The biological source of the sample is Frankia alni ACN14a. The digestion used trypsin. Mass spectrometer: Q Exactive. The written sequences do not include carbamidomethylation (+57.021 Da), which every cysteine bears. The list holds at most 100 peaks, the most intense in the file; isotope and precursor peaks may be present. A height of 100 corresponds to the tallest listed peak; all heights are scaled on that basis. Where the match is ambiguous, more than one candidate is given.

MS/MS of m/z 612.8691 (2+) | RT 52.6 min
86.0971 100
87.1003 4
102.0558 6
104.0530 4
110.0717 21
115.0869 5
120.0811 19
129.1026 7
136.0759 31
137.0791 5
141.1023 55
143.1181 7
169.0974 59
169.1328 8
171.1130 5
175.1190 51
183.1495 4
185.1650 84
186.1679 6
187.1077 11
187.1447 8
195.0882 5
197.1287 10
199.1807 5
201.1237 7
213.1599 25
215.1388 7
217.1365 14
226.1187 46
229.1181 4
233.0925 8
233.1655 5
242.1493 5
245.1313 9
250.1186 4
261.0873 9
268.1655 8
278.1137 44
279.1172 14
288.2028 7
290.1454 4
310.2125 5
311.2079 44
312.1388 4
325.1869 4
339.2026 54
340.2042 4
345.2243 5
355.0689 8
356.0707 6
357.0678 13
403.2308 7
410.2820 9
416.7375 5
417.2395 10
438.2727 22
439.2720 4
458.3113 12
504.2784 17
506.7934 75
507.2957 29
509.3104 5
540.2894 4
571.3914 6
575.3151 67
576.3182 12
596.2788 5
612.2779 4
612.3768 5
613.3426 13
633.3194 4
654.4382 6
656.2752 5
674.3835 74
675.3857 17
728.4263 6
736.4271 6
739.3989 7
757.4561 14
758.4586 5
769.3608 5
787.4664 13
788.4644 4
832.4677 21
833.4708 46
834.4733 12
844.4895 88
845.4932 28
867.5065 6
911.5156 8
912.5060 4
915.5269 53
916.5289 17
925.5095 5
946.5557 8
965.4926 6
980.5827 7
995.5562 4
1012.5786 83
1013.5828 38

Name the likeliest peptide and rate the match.
VIPAGLVATLDR
P(correct): 99%

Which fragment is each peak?
ion	m/z
y1	175.12
y2	290.15
y3	403.23
y4	504.28
y5	575.32
y6	674.38
y7	787.47
y8	844.49
y9	915.53
y10	1012.58
y10²⁺	506.79
b2	213.16
b3	310.21
b5	438.27
y10-NH3	995.56
a2	185.17
PA-CO internal	141.10
GL-CO internal	143.12
PA internal	169.10
GL internal	171.11
TL-CO internal	187.14
TL-H2O internal	197.13
LD-CO internal	201.12
TL internal	215.14
PAG internal	226.12
LD internal	229.12
AGL internal	242.15
IPAG internal	339.20
PAGLVA internal	509.31
imm(L/I)	86.10
imm(L/I) isotope	87.10
a2 isotope	186.17
IPAG internal isotope	340.20
b5 isotope	439.27
y10²⁺ isotope	507.30
y5 isotope	576.32
y6 isotope	675.39
y7 isotope	788.46
y8 isotope	845.49
y9 isotope	916.53
y10 isotope	1013.58
Probably co-isolated: KPAVIDDPELGEIIAVR/3 at m/z 612.35, with y3 345.22, y4 458.31, y5 571.39, b7 739.40, y7 757.46, b9 965.49